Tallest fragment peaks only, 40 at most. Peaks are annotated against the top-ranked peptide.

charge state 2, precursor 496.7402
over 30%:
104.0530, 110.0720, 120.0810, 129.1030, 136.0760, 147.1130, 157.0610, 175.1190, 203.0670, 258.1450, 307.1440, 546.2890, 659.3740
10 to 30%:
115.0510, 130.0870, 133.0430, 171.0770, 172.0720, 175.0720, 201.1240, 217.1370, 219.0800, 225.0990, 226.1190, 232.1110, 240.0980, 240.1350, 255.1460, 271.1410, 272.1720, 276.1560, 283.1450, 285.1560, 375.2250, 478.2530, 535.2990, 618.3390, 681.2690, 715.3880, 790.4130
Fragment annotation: 147.11 y1 +K, 276.16 y2 +E, 375.23 y3 +V, 546.29 y5 +GN, 659.37 y6 +L, 790.41 y7 +M, 203.07 b2 +SD, 129.10 y1-H2O, 130.09 y1-NH3, 258.15 y2-H2O, 175.07 a2, 271.14 int. GNV, 285.16 int. LGN, 104.05 imm M
Rank 1: SDMLGNVEK 99%
Mods: none
Cleavages seen: 6 of 8
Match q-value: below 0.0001
Observed mass: 991.466 Da

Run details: Sample from Neurospora crassa. Protein digestion was performed with trypsin. The spectra were recorded on Q Exactive.